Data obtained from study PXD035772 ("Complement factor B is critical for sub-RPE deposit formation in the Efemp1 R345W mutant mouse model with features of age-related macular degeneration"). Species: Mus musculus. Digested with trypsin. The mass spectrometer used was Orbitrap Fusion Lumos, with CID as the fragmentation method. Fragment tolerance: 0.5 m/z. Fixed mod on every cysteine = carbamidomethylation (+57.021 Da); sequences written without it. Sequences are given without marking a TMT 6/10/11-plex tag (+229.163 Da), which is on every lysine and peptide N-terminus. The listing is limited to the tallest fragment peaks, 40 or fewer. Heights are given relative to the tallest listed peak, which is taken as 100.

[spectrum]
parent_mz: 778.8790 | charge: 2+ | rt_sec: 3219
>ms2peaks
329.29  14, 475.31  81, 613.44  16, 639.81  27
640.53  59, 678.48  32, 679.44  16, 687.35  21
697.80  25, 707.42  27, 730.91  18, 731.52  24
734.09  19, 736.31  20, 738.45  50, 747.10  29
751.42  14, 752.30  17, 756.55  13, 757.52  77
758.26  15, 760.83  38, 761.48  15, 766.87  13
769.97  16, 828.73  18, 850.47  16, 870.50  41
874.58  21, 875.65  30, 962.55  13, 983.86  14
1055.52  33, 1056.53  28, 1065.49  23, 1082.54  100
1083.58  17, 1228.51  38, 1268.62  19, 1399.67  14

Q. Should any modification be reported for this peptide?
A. No, there is none to report.

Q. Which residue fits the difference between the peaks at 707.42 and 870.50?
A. Peak-to-peak difference 163.08; matches tyrosine (Y), residue mass 163.06.

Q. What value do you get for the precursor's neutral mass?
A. 1555.743 Da, where the mass equals 2 times (m/z − 1.00728).

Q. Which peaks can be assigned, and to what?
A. 329.29 b1, 475.31 y5, 687.35 y7, 707.42 b4, 769.97 precursor-H2O++, 850.47 y8, 870.50 b5, 1065.49 y10, 1082.54 b7, 1083.58 b7 M+1, 1228.51 y11, 1268.62 b9

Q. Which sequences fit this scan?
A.
#1 VYSQYPDGEGGR (0.99)

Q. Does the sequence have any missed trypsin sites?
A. No site was missed.

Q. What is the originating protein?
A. Collagen alpha-1(XII) chain (Col12a1, Q60847), residues 1825 to 1836.